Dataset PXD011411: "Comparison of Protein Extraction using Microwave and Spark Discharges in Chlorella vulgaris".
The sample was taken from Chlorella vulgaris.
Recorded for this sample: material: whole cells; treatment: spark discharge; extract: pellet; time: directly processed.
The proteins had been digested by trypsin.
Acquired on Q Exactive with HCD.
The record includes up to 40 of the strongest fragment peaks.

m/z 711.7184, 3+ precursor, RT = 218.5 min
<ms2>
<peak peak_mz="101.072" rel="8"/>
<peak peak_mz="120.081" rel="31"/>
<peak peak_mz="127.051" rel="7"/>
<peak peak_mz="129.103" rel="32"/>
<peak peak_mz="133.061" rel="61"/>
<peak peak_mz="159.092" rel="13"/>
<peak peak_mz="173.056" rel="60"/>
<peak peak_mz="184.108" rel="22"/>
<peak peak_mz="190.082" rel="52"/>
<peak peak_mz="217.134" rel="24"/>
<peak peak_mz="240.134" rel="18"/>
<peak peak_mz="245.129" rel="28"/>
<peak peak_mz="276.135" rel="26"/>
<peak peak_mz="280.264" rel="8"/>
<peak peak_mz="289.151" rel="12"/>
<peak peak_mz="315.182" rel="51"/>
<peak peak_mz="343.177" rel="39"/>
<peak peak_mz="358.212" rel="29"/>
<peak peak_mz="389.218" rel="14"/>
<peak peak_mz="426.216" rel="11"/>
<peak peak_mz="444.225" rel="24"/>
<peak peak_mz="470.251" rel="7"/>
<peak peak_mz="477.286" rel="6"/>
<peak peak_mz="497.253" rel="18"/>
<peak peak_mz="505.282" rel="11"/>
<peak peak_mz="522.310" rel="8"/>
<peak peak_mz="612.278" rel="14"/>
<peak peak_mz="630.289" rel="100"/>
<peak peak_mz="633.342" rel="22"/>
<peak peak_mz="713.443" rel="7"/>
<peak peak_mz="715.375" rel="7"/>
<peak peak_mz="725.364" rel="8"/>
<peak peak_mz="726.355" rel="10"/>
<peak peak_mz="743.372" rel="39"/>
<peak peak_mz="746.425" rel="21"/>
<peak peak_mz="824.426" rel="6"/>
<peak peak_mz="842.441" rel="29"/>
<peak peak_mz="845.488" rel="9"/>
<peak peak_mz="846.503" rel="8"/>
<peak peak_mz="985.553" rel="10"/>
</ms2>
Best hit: [+57.0215]-VWTADLVPFLFQLVGTVGN, uncertain
Identified fragments: 630.289 -> b5; 133.061 -> y1; 173.056 -> y2-NH3; 190.082 -> y2; 315.182 -> a2; 343.177 -> b2; 743.372 -> b6; 129.103 -> a1; 120.081 -> Imm-F; 358.212 -> internal PFL; 842.441 -> b7; 245.129 -> internal PF; 276.135 -> internal FQ; 217.134 -> internal PF-CO; 444.225 -> b3; 633.342 -> internal PFLFQ; 746.425 -> internal PFLFQL; 497.253 -> b4-H2O; 612.278 -> b5-H2O; 389.218 -> internal LFQ; 159.092 -> Imm-W; 289.151 -> y3; 505.282 -> internal PFLF; 426.216 -> b3-H2O; 101.072 -> Imm-Q; 725.364 -> b6-H2O; 715.375 -> a6; 824.426 -> b7-H2O